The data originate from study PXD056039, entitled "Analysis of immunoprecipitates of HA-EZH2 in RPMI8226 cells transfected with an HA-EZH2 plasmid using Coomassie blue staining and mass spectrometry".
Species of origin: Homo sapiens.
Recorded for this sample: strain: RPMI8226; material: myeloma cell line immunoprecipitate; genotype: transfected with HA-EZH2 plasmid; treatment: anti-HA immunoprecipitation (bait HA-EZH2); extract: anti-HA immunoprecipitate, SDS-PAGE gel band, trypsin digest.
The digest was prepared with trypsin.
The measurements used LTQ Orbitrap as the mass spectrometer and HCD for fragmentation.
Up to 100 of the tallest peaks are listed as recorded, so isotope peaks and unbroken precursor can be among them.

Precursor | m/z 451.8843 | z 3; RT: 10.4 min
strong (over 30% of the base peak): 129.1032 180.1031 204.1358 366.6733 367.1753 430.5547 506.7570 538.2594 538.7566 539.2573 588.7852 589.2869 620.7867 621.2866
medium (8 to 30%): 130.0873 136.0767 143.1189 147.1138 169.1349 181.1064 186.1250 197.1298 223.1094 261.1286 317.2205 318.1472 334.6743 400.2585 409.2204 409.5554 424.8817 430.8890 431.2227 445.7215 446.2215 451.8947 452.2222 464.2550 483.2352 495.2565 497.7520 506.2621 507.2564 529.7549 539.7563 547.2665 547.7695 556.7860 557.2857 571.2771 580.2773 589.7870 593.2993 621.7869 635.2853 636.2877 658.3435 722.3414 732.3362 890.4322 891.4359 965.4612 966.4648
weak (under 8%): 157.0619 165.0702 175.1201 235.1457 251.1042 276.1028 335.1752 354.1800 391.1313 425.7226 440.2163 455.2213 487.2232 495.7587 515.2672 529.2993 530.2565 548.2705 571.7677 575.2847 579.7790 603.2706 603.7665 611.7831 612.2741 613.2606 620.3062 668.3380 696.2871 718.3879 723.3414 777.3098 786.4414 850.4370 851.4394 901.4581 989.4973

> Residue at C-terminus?
K, lysine.

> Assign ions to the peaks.
- y(1) +K, 147.1138
- y(2) +G, 204.1358
- y(3) +I, 317.2205
- y(4) +M(ox), 464.2550
- y(5) +E, 593.2993
- y(6) +E, 722.3414
- y(7) +K, 850.4370
- y(7)++, 425.7226
- y(8) +D, 965.4612
- y(8)++, 483.2352
- y(9)++ +Q, 547.2665
- y(10)++ +M(ox), 620.7867
- b(2) +LM(ox), 261.1286
- y(1)-H2O, 129.1032
- y(1)-NH3, 130.0873
- y(2)-H2O, 186.1250
- y(4)-CH4SO, 400.2585
- y(5)-CH4SO, 529.2993
- y(5)-H2O, 575.2847
- y(6)-CH4SO, 658.3435
- y(7)-CH4SO, 786.4414
- y(9)-CH4SO++, 515.2672
- y(9)-H2O++, 538.2594
- y(9)-NH3++, 538.7566
- y(10)-CH4SO++, 588.7852
- y(10)-H2O++, 611.7831
- y(10)-NH3++, 612.2741
- b(2)-CH4SO, 197.1298
- b(4)-CH4SO, 440.2163
- p-CH4SO+++, 430.5547
- internal M(ox)IG, 318.1472
- internal M(ox)QD, 391.1313
- p-CH4SO+++ isotope, 430.8890
- p-CH4SO+++ 2nd isotope, 431.2227
- y(9)-NH3++ isotope, 539.2573
- y(9)-NH3++ 2nd isotope, 539.7563
- y(9)++ isotope, 547.7695
- y(9)++ 2nd isotope, 548.2705
- y(10)-CH4SO++ isotope, 589.2869
- y(10)-CH4SO++ 2nd isotope, 589.7870
- y(10)++ isotope, 621.2866
- y(10)++ 2nd isotope, 621.7869
- y(6) isotope, 723.3414
- y(7) isotope, 851.4394
- y(8) isotope, 966.4648

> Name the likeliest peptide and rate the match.
LM(ox)QDKEEM(ox)IGK (almost certain)

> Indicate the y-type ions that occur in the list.
y1, y2, y3, y4, y5, y6, y7, y8, y9 and y10.

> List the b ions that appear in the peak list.
b2.

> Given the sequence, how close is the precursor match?
Since the calculated m/z is 451.8845, the error works out to -0.4 ppm.

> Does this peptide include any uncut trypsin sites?
1 in total, after K5.